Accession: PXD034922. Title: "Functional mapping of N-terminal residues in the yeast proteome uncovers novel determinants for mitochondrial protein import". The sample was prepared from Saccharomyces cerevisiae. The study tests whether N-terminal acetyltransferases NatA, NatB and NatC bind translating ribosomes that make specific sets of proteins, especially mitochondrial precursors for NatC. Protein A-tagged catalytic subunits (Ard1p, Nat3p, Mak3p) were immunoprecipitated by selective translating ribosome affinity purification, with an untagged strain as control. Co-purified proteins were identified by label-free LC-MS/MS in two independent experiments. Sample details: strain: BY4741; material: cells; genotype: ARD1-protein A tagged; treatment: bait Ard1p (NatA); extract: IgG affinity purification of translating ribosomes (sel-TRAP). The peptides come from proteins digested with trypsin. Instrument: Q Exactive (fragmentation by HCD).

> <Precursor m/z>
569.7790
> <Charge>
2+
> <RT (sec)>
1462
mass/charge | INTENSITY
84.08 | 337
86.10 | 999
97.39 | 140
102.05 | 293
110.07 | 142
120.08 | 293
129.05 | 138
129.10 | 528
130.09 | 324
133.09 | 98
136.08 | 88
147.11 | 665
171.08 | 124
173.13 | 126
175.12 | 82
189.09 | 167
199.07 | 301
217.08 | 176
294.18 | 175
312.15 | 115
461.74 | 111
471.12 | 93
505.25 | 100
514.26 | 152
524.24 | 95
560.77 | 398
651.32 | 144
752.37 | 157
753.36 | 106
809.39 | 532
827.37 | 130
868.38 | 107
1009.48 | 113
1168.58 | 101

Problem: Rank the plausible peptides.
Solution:
* ESLGTHGYFK, probability 0.99

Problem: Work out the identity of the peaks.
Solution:
86.10	Imm-L/I
147.11	y(1)
809.39	y(7)
129.10	y(1)-H2O
560.77	p-H2O(2+)
84.08	Imm-K-NH3
130.09	y(1)-NH3
199.07	b(2)-H2O
120.08	Imm-F
102.05	a(1)
217.08	b(2)
294.18	y(2)
189.09	a(2)
752.37	y(6)
514.26	y(4)
651.32	y(5)
110.07	Imm-H
827.37	b(8)-H2O
312.15	b(3)-H2O
461.74	y(8)(2+)
505.25	y(9)(2+)
136.08	Imm-Y

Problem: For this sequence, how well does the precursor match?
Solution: We calculate m/z 569.7800, so the error is -1.8 ppm.

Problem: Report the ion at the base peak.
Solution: m/z 86.10 is labelled Imm-L/I, which refers to the immonium ion of leucine or isoleucine.

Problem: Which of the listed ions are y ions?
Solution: y1, y2, y4, y5, y6, y7, y8 and y9.